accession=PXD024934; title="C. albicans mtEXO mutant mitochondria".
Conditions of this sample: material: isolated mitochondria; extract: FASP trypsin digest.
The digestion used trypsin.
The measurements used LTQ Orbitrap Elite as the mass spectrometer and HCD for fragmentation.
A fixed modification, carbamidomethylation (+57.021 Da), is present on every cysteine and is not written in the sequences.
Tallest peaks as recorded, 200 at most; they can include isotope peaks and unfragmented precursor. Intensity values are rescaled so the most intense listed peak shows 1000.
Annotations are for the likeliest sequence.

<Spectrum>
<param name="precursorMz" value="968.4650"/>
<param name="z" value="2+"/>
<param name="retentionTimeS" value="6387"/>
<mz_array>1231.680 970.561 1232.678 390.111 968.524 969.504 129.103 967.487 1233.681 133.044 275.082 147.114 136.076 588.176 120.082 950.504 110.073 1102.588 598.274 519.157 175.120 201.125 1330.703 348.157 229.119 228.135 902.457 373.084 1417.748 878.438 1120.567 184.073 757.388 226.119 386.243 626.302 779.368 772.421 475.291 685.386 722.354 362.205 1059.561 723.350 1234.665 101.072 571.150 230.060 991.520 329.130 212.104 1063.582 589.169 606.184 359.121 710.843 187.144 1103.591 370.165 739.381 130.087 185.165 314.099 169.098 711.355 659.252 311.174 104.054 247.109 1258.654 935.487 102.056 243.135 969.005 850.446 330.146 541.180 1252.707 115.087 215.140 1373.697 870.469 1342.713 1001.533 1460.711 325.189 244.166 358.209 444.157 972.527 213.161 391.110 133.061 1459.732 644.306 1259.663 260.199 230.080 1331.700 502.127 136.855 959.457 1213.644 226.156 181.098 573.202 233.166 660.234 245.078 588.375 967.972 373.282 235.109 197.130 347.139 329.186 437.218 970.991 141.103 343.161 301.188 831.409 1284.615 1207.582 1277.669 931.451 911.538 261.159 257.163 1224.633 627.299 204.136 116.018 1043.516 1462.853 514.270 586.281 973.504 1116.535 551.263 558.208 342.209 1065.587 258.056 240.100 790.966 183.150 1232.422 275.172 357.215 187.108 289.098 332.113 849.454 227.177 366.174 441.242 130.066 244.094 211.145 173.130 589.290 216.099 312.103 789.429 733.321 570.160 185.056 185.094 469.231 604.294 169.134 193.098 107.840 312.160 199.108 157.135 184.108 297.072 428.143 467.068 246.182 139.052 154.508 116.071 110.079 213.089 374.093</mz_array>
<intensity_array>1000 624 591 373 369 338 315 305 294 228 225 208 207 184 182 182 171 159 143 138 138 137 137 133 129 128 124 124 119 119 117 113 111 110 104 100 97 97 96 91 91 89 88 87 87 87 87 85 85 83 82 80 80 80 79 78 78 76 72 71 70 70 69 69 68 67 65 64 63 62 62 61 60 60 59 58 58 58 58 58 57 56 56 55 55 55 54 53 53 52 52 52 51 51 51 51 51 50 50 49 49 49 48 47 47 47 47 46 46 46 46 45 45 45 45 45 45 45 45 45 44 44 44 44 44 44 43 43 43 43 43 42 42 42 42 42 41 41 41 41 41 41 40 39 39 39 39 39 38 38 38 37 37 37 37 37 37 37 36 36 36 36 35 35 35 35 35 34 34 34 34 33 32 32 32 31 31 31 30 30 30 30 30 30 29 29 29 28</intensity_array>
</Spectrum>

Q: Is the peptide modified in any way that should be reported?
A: No modification to report.

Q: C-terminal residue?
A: Lysine, i.e. K.

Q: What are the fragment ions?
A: 147.114: y1 +K | 275.172: y2 +Q | 362.205: y3 +S | 475.291: y4 +L | 588.375: y5 +I | 849.454: y7 +CT | 950.504: y8 +T | 1063.582: y9 +L | 1231.680: y11 +PA | 275.082: b2 +CN | 390.111: b3 +D | 519.157: b4 +E | 606.184: b5 +S | 129.103: y1-H2O | 130.087: y1-NH3 | 257.163: y2-H2O | 258.056: b2-NH3 | 373.084: b3-NH3 | 502.127: b4-NH3 | 588.176: b5-H2O | 133.044: a1 | 959.457: parent-H2O++ | 311.174: internal LSQ-H2O | 314.099: internal DES-H2O | 329.186: internal LSQ | 332.113: internal DES | 359.121: internal NDE | 101.072: imm Q | 102.056: imm E | 391.110: b3 isotope | 1232.678: y11 isotope | 1233.681: y11 2nd isotope

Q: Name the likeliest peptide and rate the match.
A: CNDESVPALTCTILSQK [secure, 99%]

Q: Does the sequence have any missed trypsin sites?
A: No site was missed.

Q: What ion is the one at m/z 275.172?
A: The signal at m/z 275.172 corresponds to y2, namely the last 2 residues (QK), charge 1+.

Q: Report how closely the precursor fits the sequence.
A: From the calculated m/z, 968.4612, an error of +4.0 ppm follows.